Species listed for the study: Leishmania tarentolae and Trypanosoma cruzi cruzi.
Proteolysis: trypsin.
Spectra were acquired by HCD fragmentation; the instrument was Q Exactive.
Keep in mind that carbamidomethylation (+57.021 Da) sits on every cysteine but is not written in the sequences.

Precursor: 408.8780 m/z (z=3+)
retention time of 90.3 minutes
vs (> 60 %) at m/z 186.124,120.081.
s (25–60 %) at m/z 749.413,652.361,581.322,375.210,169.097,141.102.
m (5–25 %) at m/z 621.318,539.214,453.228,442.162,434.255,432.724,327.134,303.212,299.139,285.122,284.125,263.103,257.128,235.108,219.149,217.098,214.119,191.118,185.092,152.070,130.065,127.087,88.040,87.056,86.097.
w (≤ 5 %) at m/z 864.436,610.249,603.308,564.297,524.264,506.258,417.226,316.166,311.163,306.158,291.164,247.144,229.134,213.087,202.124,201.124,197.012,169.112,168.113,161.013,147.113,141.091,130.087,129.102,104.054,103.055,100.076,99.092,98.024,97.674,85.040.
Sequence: NVFDPAFMRK - almost certain, 99%
Mods: none | Share of listed intensity explained: 76% | Protein's organism: Leishmania tarentolae | Observed mass: 1223.612 Da
Peak labels:
87.056  a1
88.040  D immonium
104.054  M immonium
120.081  F immonium
129.102  y1-H2O
130.087  y1-NH3
141.102  int PA-CO
147.113  y1
169.097  int PA
185.092  int DP-CO
186.124  a2
213.087  int DP
214.119  b2
219.149  int VF-CO
235.108  int FD-CO
247.144  int VF
263.103  int FD
284.125  int DPA
291.164  y4++
303.212  y2
316.166  int PAF
375.210  y6++
417.226  y3-NH3
432.724  y7++
434.255  y3
506.258  y8++
564.297  y4-NH3
581.322  y4
603.308  int PAFMR
652.361  y5
749.413  y6
864.436  y7